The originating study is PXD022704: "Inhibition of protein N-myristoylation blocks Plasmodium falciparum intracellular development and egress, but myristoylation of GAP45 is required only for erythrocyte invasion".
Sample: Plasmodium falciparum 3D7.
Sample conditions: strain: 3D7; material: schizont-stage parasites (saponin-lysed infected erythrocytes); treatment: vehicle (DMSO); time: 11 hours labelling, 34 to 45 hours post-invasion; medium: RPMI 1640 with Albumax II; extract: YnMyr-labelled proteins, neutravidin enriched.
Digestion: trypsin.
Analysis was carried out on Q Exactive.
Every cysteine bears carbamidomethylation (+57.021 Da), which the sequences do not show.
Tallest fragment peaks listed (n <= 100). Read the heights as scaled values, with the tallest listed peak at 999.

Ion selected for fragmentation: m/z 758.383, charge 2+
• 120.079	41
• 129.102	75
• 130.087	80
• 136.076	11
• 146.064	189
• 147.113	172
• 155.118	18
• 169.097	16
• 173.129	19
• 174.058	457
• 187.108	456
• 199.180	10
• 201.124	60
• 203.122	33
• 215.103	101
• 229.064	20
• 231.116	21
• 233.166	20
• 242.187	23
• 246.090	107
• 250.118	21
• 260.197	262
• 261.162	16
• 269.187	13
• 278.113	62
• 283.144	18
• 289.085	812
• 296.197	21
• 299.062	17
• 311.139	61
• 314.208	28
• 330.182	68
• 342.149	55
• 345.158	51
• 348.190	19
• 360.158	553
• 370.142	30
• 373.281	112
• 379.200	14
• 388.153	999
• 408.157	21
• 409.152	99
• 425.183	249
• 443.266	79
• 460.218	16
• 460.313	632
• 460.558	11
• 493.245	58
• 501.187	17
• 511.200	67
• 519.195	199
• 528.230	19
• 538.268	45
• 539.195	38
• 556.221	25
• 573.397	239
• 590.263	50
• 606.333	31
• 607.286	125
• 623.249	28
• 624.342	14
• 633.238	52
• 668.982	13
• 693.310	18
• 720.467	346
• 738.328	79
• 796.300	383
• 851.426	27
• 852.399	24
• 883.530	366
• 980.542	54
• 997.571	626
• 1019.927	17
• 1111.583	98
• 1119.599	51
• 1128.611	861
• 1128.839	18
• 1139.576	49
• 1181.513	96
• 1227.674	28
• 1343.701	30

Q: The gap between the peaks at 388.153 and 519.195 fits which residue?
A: The residue mass of methionine (M) is 131.040, which matches the gap of 131.042.

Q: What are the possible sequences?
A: (+42.01)-MDVMNYFISIIK
Certainty: very high, 99%
Runners-up: none close

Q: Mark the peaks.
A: 147.113 [y1] | 260.197 [y2] | 373.281 [y3] | 460.313 [y4] | 573.397 [y5] | 720.467 [y6] | 883.530 [y7] | 997.571 [y8] | 1128.611 [y9] | 1227.674 [y10] | 174.058 [b1] | 289.085 [b2] | 388.153 [b3] | 519.195 [b4] | 633.238 [b5] | 796.300 [b6] | 129.102 [y1-H2O] | 130.087 [y1-NH3] | 242.187 [y2-H2O] | 980.542 [y8-NH3] | 1111.583 [y9-NH3] | 370.142 [b3-H2O] | 501.187 [b4-H2O] | 146.064 [a1] | 360.158 [a3] | 173.129 [internal IS-CO] | 187.108 [internal DV-CO] | 201.124 [internal IS] | 203.122 [internal VM-CO] | 215.103 [internal DV] | 231.116 [internal VM] | 233.166 [internal FI-CO] | 246.090 [internal MN] | 250.118 [internal NY-CO] | 261.162 [internal FI] | 278.113 [internal NY] | 283.144 [internal YF-CO] | 296.197 [internal ISI-H2O] | 311.139 [internal YF] | 314.208 [internal ISI] | 330.182 [internal FIS-H2O] | 345.158 [internal VMN] | 348.190 [internal FIS] | 409.152 [internal MNY] | 425.183 [internal NYF] | 538.268 [internal NYFI] | 556.221 [internal MNYF] | 120.079 [imm(F)] | 136.076 [imm(Y)]

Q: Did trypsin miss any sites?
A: No missed cleavages.